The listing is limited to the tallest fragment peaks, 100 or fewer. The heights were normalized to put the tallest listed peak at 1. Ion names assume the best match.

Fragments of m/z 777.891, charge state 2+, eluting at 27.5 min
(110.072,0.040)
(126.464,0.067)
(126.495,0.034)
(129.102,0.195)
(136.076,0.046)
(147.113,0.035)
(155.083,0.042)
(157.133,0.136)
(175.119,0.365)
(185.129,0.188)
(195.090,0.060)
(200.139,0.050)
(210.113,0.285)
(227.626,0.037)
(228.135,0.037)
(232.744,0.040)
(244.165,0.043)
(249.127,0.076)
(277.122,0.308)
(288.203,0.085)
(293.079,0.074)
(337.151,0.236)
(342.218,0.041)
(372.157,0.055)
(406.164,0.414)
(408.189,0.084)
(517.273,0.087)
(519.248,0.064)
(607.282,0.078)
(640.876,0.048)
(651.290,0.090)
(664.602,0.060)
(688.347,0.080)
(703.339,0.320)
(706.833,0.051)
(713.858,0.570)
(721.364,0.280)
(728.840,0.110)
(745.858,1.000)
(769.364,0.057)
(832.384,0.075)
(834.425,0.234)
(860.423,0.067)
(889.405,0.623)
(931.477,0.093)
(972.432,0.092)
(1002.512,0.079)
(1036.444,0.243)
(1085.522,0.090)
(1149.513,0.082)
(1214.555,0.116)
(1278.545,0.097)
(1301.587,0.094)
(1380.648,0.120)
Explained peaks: 175.119 y1 +R, 721.364 y6, 337.151 b3 +(-17.03)-QPQ, 408.189 b4 +A, 607.282 b6 +QA, 834.425 b8 +AR, 931.477 b9 +P, 1002.512 y9-NH3, 713.858 y13-NH3++
Best candidate: (-17.03)-QPQAQAARPSFSQR
Probability correct: 90%
PTMs: cyclisation to pyroglutamate on the N-terminus
Molecular formula: C66H103N23O21
Calculated monoisotopic mass: 1553.7699 Da
Matched intensity: 25%
Cleavages seen: 6 of 13
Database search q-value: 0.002
Source protein: UBA domain-containing protein (SMACR_03098, A0A8S8ZBP8)
Location: 320-333
Protein's organism: Sordaria macrospora

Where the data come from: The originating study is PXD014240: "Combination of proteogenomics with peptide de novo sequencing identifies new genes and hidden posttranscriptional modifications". Organism: Sordaria macrospora. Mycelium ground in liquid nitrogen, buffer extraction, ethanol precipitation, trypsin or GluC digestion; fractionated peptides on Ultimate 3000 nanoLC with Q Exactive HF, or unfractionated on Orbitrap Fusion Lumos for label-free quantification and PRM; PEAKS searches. Sample conditions: strain: R19027 (wild type); genotype: wild type; genome: PRJNA391581; material: mycelium; time: 7 days; medium: BMM liquid medium; method: trypsin digestion, pH 8. Proteins were subjected to digestion with trypsin.